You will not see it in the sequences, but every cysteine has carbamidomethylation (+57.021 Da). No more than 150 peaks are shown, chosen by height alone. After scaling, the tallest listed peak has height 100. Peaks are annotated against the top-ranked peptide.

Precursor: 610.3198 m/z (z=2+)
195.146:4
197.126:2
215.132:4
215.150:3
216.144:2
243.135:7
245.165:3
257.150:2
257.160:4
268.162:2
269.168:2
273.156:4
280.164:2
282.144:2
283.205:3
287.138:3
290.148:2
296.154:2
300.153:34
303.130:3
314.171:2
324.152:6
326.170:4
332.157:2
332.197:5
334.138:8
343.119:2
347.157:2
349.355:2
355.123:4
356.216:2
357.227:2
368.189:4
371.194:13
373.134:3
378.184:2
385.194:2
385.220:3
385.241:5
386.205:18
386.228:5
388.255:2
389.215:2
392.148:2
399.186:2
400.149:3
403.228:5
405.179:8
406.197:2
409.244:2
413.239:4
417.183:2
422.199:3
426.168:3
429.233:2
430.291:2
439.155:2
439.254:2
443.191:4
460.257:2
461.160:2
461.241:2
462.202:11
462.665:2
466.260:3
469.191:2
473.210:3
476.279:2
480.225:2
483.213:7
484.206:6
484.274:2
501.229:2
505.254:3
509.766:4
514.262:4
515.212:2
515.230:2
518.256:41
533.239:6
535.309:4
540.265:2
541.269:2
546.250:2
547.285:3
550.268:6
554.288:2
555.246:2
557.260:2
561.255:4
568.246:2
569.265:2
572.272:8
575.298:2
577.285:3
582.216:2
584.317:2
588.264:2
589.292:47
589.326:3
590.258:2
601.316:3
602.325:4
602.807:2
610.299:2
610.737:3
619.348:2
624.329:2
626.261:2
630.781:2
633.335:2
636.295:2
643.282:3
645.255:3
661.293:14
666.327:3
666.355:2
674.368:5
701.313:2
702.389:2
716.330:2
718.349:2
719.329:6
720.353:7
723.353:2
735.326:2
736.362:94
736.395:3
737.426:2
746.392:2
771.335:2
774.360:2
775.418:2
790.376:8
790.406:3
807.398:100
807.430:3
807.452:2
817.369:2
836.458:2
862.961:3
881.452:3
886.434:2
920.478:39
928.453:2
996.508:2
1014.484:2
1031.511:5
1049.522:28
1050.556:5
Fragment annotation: y(3) +QQK = 403.23, y(4) +D = 518.26, y(5) +A = 589.29, y(6) +F = 736.36, y(7) +A = 807.40, y(8) +L = 920.48, y(9) +E = 1049.52, b(3) +GIE = 300.15, b(4) +L = 413.24, b(5) +A = 484.27, b(7) +FA = 702.39, y(2)-H2O = 257.16, y(3)-H2O = 385.22, y(3)-NH3 = 386.21, y(4)-NH3 = 501.23, y(5)-NH3 = 572.27, y(6)-H2O = 718.35, y(6)-NH3 = 719.33, y(7)-NH3 = 790.38, y(9)-H2O = 1031.51, b(3)-H2O = 282.14, b(5)-H2O = 466.26, a(4) = 385.24, precursor-H2O²⁺ = 601.32, internal-IE = 243.14, internal-AFA = 290.15, internal-ELA = 314.17, internal-LAF = 332.20, internal-FAD = 334.14, internal-IEL = 356.22, internal-ELAF = 461.24
Best match: GIELAFADQQK
Match probability: 0.99
Intensity explained: 58% | Cleavages seen: 7 of 10 | Measured neutral mass: 1218.625 Da | Stretches of unproven order: G1-I2, Q9-K11

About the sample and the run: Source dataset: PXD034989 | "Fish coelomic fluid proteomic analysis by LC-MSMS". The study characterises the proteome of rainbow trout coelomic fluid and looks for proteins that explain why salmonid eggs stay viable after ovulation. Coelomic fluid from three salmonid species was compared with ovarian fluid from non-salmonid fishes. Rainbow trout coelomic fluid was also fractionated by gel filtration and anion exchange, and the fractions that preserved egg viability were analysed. Protein digestion was performed with trypsin. Recorded on timsTOF Pro.